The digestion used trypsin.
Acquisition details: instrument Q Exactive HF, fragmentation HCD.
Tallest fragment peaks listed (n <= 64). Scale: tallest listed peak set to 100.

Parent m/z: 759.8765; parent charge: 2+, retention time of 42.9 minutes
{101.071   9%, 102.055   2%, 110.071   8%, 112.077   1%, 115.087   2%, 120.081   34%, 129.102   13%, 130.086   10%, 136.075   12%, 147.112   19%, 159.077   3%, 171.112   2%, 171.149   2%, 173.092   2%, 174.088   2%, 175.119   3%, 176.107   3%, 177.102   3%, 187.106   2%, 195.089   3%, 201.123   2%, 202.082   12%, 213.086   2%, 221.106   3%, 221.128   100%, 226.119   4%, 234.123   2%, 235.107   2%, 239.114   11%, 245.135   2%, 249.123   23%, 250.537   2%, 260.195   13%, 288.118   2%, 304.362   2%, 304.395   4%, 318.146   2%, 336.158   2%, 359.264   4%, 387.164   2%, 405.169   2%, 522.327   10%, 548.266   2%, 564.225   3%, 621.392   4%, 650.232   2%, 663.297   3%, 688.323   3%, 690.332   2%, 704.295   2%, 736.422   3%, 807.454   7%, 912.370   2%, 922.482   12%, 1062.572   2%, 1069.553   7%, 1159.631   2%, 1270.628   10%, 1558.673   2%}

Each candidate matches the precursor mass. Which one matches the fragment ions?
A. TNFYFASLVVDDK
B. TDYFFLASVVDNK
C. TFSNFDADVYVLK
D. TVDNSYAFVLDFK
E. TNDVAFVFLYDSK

Option C. Matched b and y ions: 1 for A, 1 for B, 12 for C, 2 for D and 1 for E.

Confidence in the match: 99%
Identified fragments: 221.128 is a2 | 120.081 is Imm-F | 249.123 is b2 | 147.112 is y1 | 129.102 is y1-H2O | 260.195 is y2 | 922.482 is y8 | 136.075 is Imm-Y | 202.082 is SN internal | 130.086 is y1-NH3 | 522.327 is y4 | 1270.628 is y11 | 807.454 is y7 | 1069.553 is y9 | 621.392 is y5 | 359.264 is y3 | 736.422 is y6 | 235.107 is FS internal | 318.146 is b3-H2O | 174.088 is SN-CO internal | 336.158 is b3